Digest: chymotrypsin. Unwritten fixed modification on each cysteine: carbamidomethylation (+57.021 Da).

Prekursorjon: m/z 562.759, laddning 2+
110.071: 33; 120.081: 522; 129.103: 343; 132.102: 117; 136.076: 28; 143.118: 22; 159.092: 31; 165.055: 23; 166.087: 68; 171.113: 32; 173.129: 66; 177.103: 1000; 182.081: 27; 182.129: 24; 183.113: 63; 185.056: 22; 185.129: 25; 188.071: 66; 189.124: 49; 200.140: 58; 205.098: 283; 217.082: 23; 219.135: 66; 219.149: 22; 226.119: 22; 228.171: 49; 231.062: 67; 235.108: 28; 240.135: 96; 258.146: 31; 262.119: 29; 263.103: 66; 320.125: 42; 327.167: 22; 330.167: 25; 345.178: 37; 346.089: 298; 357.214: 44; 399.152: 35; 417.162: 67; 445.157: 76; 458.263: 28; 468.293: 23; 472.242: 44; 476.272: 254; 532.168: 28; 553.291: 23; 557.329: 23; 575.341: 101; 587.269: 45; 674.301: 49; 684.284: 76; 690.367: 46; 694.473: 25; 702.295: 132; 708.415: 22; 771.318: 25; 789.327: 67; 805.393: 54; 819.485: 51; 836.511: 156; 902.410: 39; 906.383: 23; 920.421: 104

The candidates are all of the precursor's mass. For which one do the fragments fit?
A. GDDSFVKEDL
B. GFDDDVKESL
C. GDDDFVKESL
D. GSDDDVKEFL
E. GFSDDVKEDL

The answer is GFDDDVKESL, option B. Matched b and y ions by option: 1 for A, 10 for B, 5 for C, 1 for D and 3 for E.

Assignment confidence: 99%
Fragment assignments:
ion	m/z
immonium F	120.081
y1	132.102
a2	177.103
b2	205.098
ES internal	217.082
y2	219.135
VK internal	228.171
DD internal	231.062
FD-CO internal	235.108
KE-H2O internal	240.135
KE internal	258.146
FD internal	263.103
b3	320.125
KES-H2O internal	327.167
y3-H2O	330.167
KES internal	345.178
DDD internal	346.089
VKE internal	357.214
DDDV internal	445.157
y4-H2O	458.263
DVKE internal	472.242
y4	476.272
b5-H2O	532.168
y5-H2O	557.329
y5	575.341
y6	690.367
y7	805.393
y8-H2O	902.410
b8	906.383
y8	920.421